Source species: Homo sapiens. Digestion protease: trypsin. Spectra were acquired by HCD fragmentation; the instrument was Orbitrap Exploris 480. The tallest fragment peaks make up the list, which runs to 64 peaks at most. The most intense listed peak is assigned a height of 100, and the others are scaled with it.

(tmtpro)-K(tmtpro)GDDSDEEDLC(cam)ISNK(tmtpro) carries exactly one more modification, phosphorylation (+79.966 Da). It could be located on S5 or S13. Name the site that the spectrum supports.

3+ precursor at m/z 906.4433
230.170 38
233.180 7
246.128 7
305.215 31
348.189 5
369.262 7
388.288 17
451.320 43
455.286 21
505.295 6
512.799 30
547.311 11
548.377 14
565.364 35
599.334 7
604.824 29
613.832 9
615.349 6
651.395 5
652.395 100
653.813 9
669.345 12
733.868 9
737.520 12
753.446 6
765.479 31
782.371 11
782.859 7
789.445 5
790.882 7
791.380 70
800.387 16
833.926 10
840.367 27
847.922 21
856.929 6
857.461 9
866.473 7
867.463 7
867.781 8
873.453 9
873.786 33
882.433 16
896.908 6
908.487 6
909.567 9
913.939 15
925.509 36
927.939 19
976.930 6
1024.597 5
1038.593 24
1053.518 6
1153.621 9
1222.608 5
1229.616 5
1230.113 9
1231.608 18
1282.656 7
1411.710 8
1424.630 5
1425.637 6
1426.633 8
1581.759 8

The modification sits at S5, so the peptide is (tmtpro)-K(tmtpro)GDDS(ph)DEEDLC(cam)ISNK(tmtpro). For y3+ at 652.395, y4+ at 765.479 and y5+ at 925.509, S5 gives a match and placement on S13 gives none.

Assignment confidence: 99%
Annotated peaks: 451.320 is y1+ | 565.364 is y2+ | 652.395 is y3+ | 765.479 is y4+ | 925.509 is y5+ | 1038.593 is y6+ | 1153.621 is y7+ | 1282.656 is y8+ | 1411.710 is y9+ | 737.520 is b1+ | 369.262 is b1++ | 909.567 is b3+ | 455.286 is b3++ | 1024.597 is b4+ | 512.799 is b4++ | 653.813 is b6++ | 782.859 is b8++ | 840.367 is b9++ | 896.908 is b10++ | 976.930 is b11++ | 908.487 is y5-NH3+ | 547.311 is b5-H3PO4++ | 604.824 is b6-H3PO4++ | 669.345 is b7-H3PO4++ | 733.868 is b8-H3PO4++ | 1581.759 is b9-H3PO4+ | 791.380 is b9-H3PO4++ | 847.922 is b10-H3PO4++ | 927.939 is b11-H3PO4++ | 873.786 is prec-H3PO4+++ | 305.215 is whole tag